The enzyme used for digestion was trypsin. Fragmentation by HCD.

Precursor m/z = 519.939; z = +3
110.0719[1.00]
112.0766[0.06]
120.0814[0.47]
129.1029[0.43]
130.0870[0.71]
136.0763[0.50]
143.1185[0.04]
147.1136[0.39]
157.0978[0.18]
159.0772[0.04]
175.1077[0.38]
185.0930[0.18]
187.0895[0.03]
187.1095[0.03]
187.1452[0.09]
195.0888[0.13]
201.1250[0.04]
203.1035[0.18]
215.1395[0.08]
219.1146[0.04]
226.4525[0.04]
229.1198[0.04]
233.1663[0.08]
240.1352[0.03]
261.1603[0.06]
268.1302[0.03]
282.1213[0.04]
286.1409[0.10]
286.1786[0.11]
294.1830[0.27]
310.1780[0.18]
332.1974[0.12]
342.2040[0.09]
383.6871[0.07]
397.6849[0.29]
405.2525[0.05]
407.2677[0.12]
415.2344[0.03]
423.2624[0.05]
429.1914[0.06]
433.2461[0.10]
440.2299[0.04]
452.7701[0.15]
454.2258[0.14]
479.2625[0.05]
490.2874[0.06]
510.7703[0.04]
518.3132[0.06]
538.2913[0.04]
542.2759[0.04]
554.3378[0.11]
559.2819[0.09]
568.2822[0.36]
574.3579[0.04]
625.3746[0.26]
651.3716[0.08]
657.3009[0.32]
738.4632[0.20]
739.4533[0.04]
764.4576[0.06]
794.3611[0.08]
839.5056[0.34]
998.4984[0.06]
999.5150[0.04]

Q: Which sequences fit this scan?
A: HGSFLDHLIDIYK
Confidence: high, 99%

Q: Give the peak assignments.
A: 110.0719 = immonium H | 130.0870 = y1-NH3 | 136.0763 = immonium Y | 120.0814 = immonium F | 129.1029 = y1-H2O | 147.1136 = y1 | 568.2822 = b10++ | 657.3009 = b6 | 397.6849 = b7++ | 310.1780 = y2 | 454.2258 = b8++ | 195.0888 = b2 | 559.2819 = b10-H2O++ | 342.2040 = int(LID) | 233.1663 = int(FL-CO) | 651.3716 = y5 | 794.3611 = b7 | 764.4576 = y6 | 429.1914 = b4 | 261.1603 = int(FL) | 405.2525 = y3-H2O | 479.2625 = int(LDHL) | 423.2624 = y3 | 201.1250 = int(LD-CO) | 282.1213 = b3 | 538.2913 = y4 | 229.1198 = int(LD) | 542.2759 = b5 | 999.5150 = y8-NH3 | 510.7703 = b9++

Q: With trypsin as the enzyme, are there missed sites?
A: No.